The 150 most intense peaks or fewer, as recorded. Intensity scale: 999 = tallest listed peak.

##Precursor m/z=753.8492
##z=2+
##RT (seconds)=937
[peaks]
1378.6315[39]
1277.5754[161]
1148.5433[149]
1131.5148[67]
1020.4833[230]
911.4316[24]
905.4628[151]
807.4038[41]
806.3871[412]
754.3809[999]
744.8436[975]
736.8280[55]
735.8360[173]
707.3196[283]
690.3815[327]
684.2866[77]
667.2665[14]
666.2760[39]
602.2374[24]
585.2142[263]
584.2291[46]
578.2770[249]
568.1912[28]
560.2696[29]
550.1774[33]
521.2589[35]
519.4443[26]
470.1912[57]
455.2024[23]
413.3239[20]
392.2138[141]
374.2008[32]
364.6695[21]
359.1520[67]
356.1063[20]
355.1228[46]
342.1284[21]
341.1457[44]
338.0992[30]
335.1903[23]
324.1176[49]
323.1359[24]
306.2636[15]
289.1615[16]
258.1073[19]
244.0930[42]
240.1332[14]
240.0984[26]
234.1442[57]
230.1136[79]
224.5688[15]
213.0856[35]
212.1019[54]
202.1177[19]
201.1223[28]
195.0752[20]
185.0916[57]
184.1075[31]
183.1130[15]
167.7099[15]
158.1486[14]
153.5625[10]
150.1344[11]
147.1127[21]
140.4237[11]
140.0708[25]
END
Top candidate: QTEQDVVEGEGTSK
Chance of being right: 0.99
PTMs: none; Molecular formula: C60H99N17O28; Calculated mass: 1505.6845 Da; Error: -0.5 ppm; Share of listed intensity explained: 63%; Bonds covered: 13 of 13; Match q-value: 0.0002; Measured neutral mass: 1505.684 Da; Order not fixed by the main ion series: none
Labelled peaks: 147.1127 = y1, 202.1177 = a2, 212.1019 = b2-H2O, 213.0856 = b2-NH3, 230.1136 = b2, 234.1442 = y2, 240.0984 = int(EQ-H2O), 244.0930 = int(QD), 258.1073 = int(EQ), 335.1903 = y3, 341.1457 = b3-H2O, 342.1284 = b3-NH3, 359.1520 = b3, 374.2008 = y4-H2O, 392.2138 = y4, 470.1912 = b4-NH3, 521.2589 = y5, 560.2696 = y6-H2O, 578.2770 = y6, 584.2291 = b5-H2O, 585.2142 = b5-NH3, 602.2374 = b5, 684.2866 = b6-NH3, 707.3196 = y7, 744.8436 = p-H2O 2+, 806.3871 = y8, 905.4628 = y9, 1020.4833 = y10, 1131.5148 = y11-NH3, 1148.5433 = y11, 1277.5754 = y12, 1378.6315 = y13

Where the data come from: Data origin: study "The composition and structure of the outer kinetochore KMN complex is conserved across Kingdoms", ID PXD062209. The sample was taken from Arabidopsis thaliana. The sample: material: cell suspension culture; extract: GSrhino affinity purification, on-bead digest. Proteolytic enzyme: trypsin. Instrument used: Q Exactive.